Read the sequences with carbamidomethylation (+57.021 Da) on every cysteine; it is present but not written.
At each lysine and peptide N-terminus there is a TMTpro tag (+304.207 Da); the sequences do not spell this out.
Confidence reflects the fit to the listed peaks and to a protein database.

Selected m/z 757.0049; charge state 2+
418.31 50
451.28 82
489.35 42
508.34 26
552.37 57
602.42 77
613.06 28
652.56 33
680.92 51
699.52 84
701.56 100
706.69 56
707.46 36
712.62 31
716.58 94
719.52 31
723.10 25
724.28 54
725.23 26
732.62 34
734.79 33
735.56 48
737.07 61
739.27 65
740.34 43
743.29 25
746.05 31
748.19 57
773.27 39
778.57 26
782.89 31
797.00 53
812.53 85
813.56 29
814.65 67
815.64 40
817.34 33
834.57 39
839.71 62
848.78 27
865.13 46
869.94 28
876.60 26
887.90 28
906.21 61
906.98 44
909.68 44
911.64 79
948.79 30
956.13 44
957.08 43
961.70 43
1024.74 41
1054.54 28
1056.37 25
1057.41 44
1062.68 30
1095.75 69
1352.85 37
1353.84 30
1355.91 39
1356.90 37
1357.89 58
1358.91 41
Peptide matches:
* LAIVLFTK	0.99
Modified residues: only the fixed ones
Chemical formula: C61[13C]14H127N11[15N]4O16
Monoisotopic mass: 1511.9936 Da
Precursor mass error: +1.1 ppm
Explained intensity: 36%
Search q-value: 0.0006
Protein match: Retinol dehydrogenase 13 (RDH13, Q8NBN7)
Residues: 205-212
Residues whose order the peaks leave open: none
Peaks accounted for:
701.56: b_4
812.53: y_4
699.52: y_3
451.28: y_1
911.64: y_5
602.42: b_3
1095.75: y_7
814.65: b_5
748.19: prec-H2O^2+
552.37: y_2
418.31: b_1
961.70: b_6
489.35: b_2
1024.74: y_6
815.64: b_5 iso1
1062.68: b_7
813.56: y_4 iso1

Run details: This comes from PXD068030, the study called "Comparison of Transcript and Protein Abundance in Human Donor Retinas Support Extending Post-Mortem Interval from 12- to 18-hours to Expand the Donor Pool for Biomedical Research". The analysed material came from Homo sapiens. Sample details: material: retina (macular punch inferior to fovea); mixed in multiplex: post-mortem interval 12 h and 18 h, 7 donors; fraction: high pH fraction 50% acetonitrile. The enzyme used for digestion was trypsin. The spectra come from Orbitrap Eclipse, and fragmentation was by CID. Fragments were measured at unit resolution, so match them within 0.5 m/z.